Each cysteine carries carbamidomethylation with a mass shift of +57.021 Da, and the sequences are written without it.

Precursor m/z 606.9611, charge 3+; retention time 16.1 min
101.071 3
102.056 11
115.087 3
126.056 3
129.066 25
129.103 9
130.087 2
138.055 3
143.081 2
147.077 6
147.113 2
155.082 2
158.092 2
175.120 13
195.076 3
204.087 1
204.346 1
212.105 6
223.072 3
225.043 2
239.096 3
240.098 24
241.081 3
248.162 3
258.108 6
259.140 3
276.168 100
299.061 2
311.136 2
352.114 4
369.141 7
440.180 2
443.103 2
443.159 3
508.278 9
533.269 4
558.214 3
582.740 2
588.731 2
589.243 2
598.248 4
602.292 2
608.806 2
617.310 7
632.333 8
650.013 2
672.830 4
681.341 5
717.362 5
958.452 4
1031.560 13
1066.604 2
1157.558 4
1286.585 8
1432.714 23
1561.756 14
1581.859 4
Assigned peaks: immonium Q 101.071; a1 102.056; int(AA-CO) 115.087; int(AA) 143.081; y1-NH3 158.092; y1 175.120; b2-H2O 240.098; b2-NH3 241.081; b2 258.108; y2-NH3 259.140; y2 276.168; b3-H2O 369.141; b4-H2O 440.180; y5 533.269; y11-NH3++ 608.806; y11++ 617.310; y6 632.333; y12-NH3++ 672.830; y12++ 681.341; y9 1031.560; b11 1286.585; y13 1432.714; y14 1561.756
Putative IDs:
- EQEAQSDRKDVAADTR 99%
Explained intensity: 66% | Cleavages seen: 9 of 15 | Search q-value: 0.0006 | Order taken from the database: E1-Q2, S6-D7, R8-D10, A12-D14

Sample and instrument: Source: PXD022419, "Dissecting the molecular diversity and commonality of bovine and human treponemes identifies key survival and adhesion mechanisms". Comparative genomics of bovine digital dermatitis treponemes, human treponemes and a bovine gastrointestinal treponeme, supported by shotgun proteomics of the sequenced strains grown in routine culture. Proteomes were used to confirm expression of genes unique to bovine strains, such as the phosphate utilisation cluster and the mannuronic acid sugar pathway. Recorded for this sample: organism: Treponema sp. T19; material: cell pellet. The digestion used trypsin. The instrument in this experiment was Q Exactive.